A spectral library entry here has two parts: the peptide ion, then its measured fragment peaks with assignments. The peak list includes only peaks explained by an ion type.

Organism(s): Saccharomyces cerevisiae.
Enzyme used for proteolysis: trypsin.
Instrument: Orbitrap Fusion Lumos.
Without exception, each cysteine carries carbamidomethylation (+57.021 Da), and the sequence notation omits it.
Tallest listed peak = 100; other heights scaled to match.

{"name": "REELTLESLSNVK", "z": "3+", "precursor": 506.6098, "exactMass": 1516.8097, "mz": [173.128, 187.144, 201.123, 202.082, 215.139, 243.134, 246.181, 272.160, 286.151, 301.151, 306.161, 312.155, 315.166, 330.166, 343.198, 360.224, 362.703, 402.198, 415.194, 430.230, 436.248, 447.256, 500.283, 528.278, 560.340, 601.330, 611.315, 629.325, 629.359, 647.372, 714.414, 724.399, 742.409, 758.404, 776.414, 843.456, 871.451, 871.489, 889.498, 940.472, 958.482], "int": [21.0, 7.7, 9.9, 6.9, 8.0, 7.8, 6.7, 2.2, 2.2, 2.4, 9.0, 3.6, 8.2, 2.3, 2.6, 10.1, 3.6, 4.3, 20.5, 3.9, 3.7, 54.1, 5.8, 34.6, 23.6, 11.7, 76.0, 100.0, 3.8, 93.7, 22.2, 4.6, 61.9, 25.1, 66.5, 4.0, 18.4, 3.2, 14.0, 12.2, 7.9], "annotation": ["int(SL-CO)", "int(LT-CO)", "int(SL)", "int(SN)", "int(LT)", "int(EL)", "y2", "y5-NH3++", "b2", "int(SNV)", "b5-H2O++", "int(LES-H2O)", "b5++", "int(LES)", "y3-NH3", "y3", "b6-H2O++", "int(SLSN)", "b3", "y4-NH3", "y8-H2O++", "y4", "a4", "b4", "y5", "a5", "b5-H2O", "b5", "y6-H2O", "y6", "a6", "b6-H2O", "b6", "y7-H2O", "y7", "a7", "b7", "y8-H2O", "y8", "b8-H2O", "b8"]}
Confidence: almost certain

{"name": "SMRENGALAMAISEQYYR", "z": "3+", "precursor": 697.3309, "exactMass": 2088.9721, "mz": [157.133, 173.128, 175.090, 175.119, 185.128, 189.087, 201.123, 203.085, 217.082, 272.160, 274.122, 321.156, 338.182, 345.140, 365.153, 373.666, 421.203, 421.695, 430.208, 456.721, 457.214, 465.727, 484.219, 501.245, 531.247, 566.765, 612.277, 629.304, 675.288, 718.330, 729.299, 740.335, 746.325, 758.346, 828.359, 831.414, 842.381, 845.378, 859.409, 902.451, 930.446, 940.452, 941.440, 958.462, 1011.489, 1029.500, 1033.492, 1061.486, 1104.528, 1132.523, 1160.540, 1217.615, 1231.578, 1245.607], "int": [4.1, 2.7, 3.6, 9.0, 2.6, 6.0, 4.6, 6.5, 2.0, 1.5, 2.5, 1.7, 7.6, 2.4, 1.4, 2.8, 2.2, 5.0, 7.9, 4.9, 8.6, 17.8, 1.8, 11.9, 6.1, 3.4, 2.6, 17.8, 3.0, 3.5, 1.6, 2.6, 25.3, 28.5, 2.7, 6.6, 1.9, 100.0, 24.5, 8.2, 62.6, 2.4, 1.6, 56.2, 2.7, 40.1, 4.7, 16.0, 9.4, 33.4, 18.2, 2.3, 9.1, 3.2], "annotation": ["int(AL-CO)", "int(IS-CO)", "int(AM-CO)", "y1", "int(AL)", "int(SE-CO)", "int(IS)", "int(AM)", "int(SE)", "int(AIS)", "int(AMA)", "y2-NH3", "y2", "int(SEQ)", "b7-NH3++", "b7++", "b8-H2O++", "b8-NH3++", "b8++", "b9-H2O++", "b9-NH3++", "b9++", "y3-NH3", "y3", "b10++", "b11++", "y4-NH3", "y4", "b6", "a7", "b7-NH3", "y5-H2O", "b7", "y5", "y6-NH3", "a8", "b8-NH3", "y6", "b8", "a9", "b9", "y7-H2O", "y7-NH3", "y7", "y8-H2O", "y8", "a10", "b10", "a11", "b11", "y9", "a12", "y10", "b12"]}
Confidence: almost certain

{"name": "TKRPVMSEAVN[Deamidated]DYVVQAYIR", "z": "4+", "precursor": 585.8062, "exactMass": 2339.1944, "mz": [175.119, 197.129, 217.082, 228.134, 271.177, 288.119, 288.203, 299.172, 325.685, 330.130, 363.167, 375.219, 386.251, 394.125, 434.240, 451.267, 465.248, 491.761, 493.193, 500.766, 522.304, 550.301, 582.373, 607.815, 615.281, 633.336, 650.362, 656.323, 665.328, 713.414, 732.404, 737.854, 746.860, 749.431, 787.389, 787.890, 796.394, 845.928, 846.429, 848.499, 929.487, 1000.524, 1099.593, 1329.647, 1492.710], "int": [9.8, 2.1, 2.2, 7.7, 2.9, 2.7, 5.9, 2.1, 2.8, 2.4, 1.7, 7.4, 2.5, 2.0, 2.2, 22.6, 2.9, 1.8, 1.8, 16.1, 59.4, 17.4, 2.7, 10.1, 1.6, 14.1, 100.0, 4.7, 93.3, 4.2, 4.6, 6.7, 62.5, 88.6, 3.3, 3.9, 32.7, 4.2, 4.9, 12.5, 6.8, 9.5, 5.1, 13.8, 2.9], "annotation": ["y1", "int(PV)", "int(SE)", "int(VQ)", "y2-NH3", "int(SEA)", "y2", "int(VQA)", "y5++", "int(VN[Deamidated]D)", "int(QAY)", "y6++", "b3", "int(N[Deamidated]DY)", "y3-NH3", "y3", "b8++", "b9-H2O++", "int(VN[Deamidated]DY)", "b9++", "y4", "b10++", "b5", "b11++", "int(PVMSEA)", "y5-NH3", "y5", "b12-H2O++", "b12++", "b6", "y6-NH3", "b13-H2O++", "b13++", "y6", "b14-H2O++", "b14-H2O++ isotope", "b14++", "b15++", "b15++ isotope", "y7", "b8", "b9", "b10", "b12", "b13"]}
Confidence: almost certain

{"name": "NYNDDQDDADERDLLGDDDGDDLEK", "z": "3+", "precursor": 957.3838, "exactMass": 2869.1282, "mz": [201.123, 229.118, 230.077, 231.061, 244.093, 250.119, 258.145, 261.087, 276.155, 278.113, 288.083, 345.104, 359.120, 375.130, 389.240, 392.157, 401.178, 403.109, 490.157, 504.266, 587.243, 605.184, 619.293, 622.211, 676.315, 788.361, 788.862, 791.342, 843.876, 844.375, 852.881, 888.358, 906.368, 910.395, 945.912, 1003.426, 1021.396, 1060.940, 1078.416, 1116.457, 1124.967, 1182.482, 1191.499, 1230.990, 1231.491, 1239.996, 1288.014, 1288.505, 1297.017, 1304.585, 1419.614, 1704.757], "int": [4.4, 3.3, 5.3, 3.5, 3.4, 100.0, 20.0, 13.6, 16.1, 34.3, 3.7, 5.4, 5.7, 6.8, 28.5, 5.7, 3.0, 8.5, 3.4, 29.0, 4.6, 3.9, 3.9, 3.4, 29.9, 4.7, 6.8, 16.4, 3.0, 4.2, 23.5, 3.1, 22.5, 8.6, 16.5, 20.7, 6.9, 23.2, 48.9, 18.0, 12.0, 18.3, 17.5, 3.9, 6.8, 18.7, 4.6, 14.0, 30.0, 6.0, 3.6, 5.5], "annotation": ["int(DL-CO)", "int(DL)", "int(ND)", "int(DD)", "int(DQ)", "a2", "y2-H2O", "b2-NH3", "y2", "b2", "int(GDD)", "int(NDD)", "int(DDQ)", "b3-NH3", "y3", "b3", "int(DER)", "int(GDDD)", "b4-NH3", "y4", "y11-H2O++", "b5-NH3", "y5", "b5", "y6", "y14++", "y14++ isotope", "y7", "y15-H2O++", "y15-NH3++", "y15++", "y8-H2O", "y8", "y16++", "y17++", "y18++", "y9", "y19++", "y10", "y20-NH3++", "y20++", "y21++", "y11", "y22-H2O++", "y22-NH3++", "y22++", "y23-H2O++", "y23-NH3++", "y23++", "y12", "y13", "y15"]}
Confidence: almost certain

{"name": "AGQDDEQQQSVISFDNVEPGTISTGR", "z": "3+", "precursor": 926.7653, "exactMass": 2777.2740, "mz": [173.128, 175.119, 201.123, 229.118, 235.108, 257.124, 350.134, 377.146, 394.717, 420.220, 533.304, 598.211, 634.351, 691.373, 744.279, 771.400, 788.427, 855.312, 872.338, 899.460, 917.469, 1000.397, 1016.538, 1069.420, 1070.417, 1087.424, 1130.581, 1168.488, 1186.501, 1245.608, 1281.569, 1299.577, 1375.640, 1392.673, 1479.708, 1480.708], "int": [3.0, 5.1, 3.8, 3.7, 4.0, 4.3, 4.2, 3.7, 11.0, 10.6, 4.3, 4.2, 4.9, 11.3, 6.8, 4.2, 100.0, 3.3, 5.5, 6.1, 50.7, 11.5, 5.7, 5.1, 5.7, 3.9, 6.8, 7.5, 11.0, 11.3, 6.2, 12.3, 3.8, 5.8, 4.6, 7.6], "annotation": ["int(IS-CO)", "y1", "int(IS)", "int(VE)", "int(SF)", "b3", "int(SFD)", "int(FDN)", "y8++", "y4", "y5", "b6-H2O", "y6", "y7", "b7", "y8-NH3", "y8", "b8-NH3", "b8", "y9-H2O", "y9", "b9", "y10", "b10-H2O", "b10-H2O isotope", "b10", "y11", "b11-H2O", "b11", "y12", "b12-H2O", "b12", "y13-NH3", "y13", "y14", "y14 isotope"]}
Confidence: almost certain